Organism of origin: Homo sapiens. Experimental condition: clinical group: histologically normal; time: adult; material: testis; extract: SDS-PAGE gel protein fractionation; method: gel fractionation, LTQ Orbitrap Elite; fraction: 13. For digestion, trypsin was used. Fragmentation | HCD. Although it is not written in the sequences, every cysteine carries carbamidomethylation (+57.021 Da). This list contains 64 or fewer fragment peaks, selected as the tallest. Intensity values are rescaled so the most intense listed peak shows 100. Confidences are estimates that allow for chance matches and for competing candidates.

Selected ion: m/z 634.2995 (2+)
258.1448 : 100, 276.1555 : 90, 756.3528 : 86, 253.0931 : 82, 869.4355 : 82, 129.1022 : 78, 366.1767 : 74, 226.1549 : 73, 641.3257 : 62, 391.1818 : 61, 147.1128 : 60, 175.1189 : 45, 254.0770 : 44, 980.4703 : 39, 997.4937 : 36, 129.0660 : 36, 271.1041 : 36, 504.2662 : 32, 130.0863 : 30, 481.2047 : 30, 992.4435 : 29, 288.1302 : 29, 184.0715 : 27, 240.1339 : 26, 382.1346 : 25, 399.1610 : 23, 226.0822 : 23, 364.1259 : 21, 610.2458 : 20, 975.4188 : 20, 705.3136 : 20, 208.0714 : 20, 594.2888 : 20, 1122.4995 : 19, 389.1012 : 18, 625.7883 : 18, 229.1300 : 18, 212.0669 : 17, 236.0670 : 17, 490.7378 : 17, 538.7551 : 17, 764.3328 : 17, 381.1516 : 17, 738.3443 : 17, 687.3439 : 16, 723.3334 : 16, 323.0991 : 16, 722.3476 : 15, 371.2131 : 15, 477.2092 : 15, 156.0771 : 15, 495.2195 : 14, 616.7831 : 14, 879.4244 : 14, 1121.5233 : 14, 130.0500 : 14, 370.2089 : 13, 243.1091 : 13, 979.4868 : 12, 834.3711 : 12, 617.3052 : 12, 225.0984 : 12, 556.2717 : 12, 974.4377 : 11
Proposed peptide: (ac)-NNQIDHIDEK
Match confidence: very strong
Modified residues: acetylation on the N-terminus | Theoretical neutral mass: 1266.5840 Da | Matched intensity: 68% | Cleavages seen: 9 of 9 | Source protein: Lumican (LUM, P51884) | Residues: 75-84 | Species: Homo sapiens | Observed mass: 1266.584 Da
Annotated peaks: 258.1448 y2-H2O+; 276.1555 y2+; 756.3528 y6+; 253.0931 b2-H2O+; 869.4355 y7+; 129.1022 y1-H2O+; 366.1767 int. IDH; 641.3257 y5+; 391.1818 y3+; 147.1128 y1+; 254.0770 b2-NH3+; 980.4703 y8-NH3+; 997.4937 y8+; 129.0660 a1+; 271.1041 b2+; 504.2662 y4+; 130.0863 y1-NH3+; 481.2047 int. DHID; 992.4435 b8+; 382.1346 b3-NH3+; 399.1610 b3+; 610.2458 b5-NH3+; 975.4188 b8-NH3+; 625.7883 parent-NH3++; 490.7378 y8-NH3++; 764.3328 b6+; 381.1516 b3-H2O+; 738.3443 y6-H2O+; 495.2195 b4-NH3+; 243.1091 a2+; 979.4868 y8-H2O+; 556.2717 y9++; 974.4377 b8-H2O+